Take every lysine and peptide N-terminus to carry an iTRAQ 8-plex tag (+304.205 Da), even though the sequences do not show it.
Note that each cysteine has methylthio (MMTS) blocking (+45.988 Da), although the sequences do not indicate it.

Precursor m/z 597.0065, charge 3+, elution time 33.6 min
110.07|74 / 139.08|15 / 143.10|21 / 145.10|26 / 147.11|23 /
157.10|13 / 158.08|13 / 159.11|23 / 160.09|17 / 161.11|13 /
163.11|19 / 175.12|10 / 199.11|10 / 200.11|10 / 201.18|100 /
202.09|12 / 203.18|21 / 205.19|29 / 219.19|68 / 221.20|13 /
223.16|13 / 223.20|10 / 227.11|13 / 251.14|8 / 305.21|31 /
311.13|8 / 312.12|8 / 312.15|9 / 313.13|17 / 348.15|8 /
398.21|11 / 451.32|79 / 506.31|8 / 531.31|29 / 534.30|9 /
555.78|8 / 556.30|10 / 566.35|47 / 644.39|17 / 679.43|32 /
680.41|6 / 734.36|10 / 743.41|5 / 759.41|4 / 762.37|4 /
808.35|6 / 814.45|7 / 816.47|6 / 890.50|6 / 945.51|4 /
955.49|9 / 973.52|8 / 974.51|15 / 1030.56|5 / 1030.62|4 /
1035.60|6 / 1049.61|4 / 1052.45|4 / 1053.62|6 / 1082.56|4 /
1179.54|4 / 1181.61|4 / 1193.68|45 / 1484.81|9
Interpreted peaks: 451.32 y(1) +K; 566.35 y(2) +D; 679.43 y(3) +L; 531.31 b(2) +PE; 644.39 b(3) +I; 973.52 b(6) +NTN; 110.07 Imm-H
Leading candidate: PEINTNHLDK (99%)
Formula: C64[13C]14H129N21[15N]2O24 | Bonds covered: 6 of 9 | Organism: Homo sapiens | Order not fixed by the main ion series: P1-E2, N4-N6

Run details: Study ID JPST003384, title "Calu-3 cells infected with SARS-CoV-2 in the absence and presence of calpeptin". The sample analysed here came from Homo sapiens. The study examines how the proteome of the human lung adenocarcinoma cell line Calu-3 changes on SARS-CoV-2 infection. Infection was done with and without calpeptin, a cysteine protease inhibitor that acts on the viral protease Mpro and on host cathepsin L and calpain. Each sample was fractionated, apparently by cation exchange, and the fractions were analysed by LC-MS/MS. Sample conditions: strain: Calu-3; material: cells. Digestion protease: trypsin. The mass spectrometer used for acquisition was TripleTOF 5600.